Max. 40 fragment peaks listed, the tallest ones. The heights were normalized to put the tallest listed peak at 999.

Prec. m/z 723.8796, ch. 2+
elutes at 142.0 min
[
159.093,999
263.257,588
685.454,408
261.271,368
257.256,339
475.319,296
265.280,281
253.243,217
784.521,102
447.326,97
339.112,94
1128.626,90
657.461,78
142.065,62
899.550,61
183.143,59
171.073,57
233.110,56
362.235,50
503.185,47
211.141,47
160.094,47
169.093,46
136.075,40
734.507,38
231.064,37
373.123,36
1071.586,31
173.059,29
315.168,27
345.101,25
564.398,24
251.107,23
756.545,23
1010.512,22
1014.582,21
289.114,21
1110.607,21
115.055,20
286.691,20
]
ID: [TMTpro]-GLPLVDDGGWN
Estimated confidence: very high
Modified residues: a TMTpro tag on the N-terminus
Elemental formula: C59[13C]7H100N14[15N]2O20
Theoretical neutral mass: 1445.7475 Da
Error: -2.0 ppm
Backbone bonds with an ion: 8 of 10
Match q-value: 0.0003
Neutral mass: 1445.745 Da
Termini: one end was not made by the enzyme
Order not fixed by the main ion series: P3-L4, W10-N11
Fragment ions: 362.235 b1; 475.319 b2; 685.454 b4; 784.521 b5; 899.550 b6; 1014.582 b7; 1071.586 b8; 1128.626 b9; 1110.607 b9-H2O; 447.326 a2; 657.461 a4; 345.101 internal DDGG; 159.093 W immonium

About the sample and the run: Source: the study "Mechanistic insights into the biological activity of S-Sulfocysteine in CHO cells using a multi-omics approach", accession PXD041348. The sample material stems from Cricetulus griseus. Experimental condition: run type: fraction series; strain: CHO-K1 GS; material: cells; extract: tryptic peptides, high pH reversed-phase fraction; fraction: fraction 2. Proteins were cut into peptides with trypsin. The instrument was timsTOF Pro.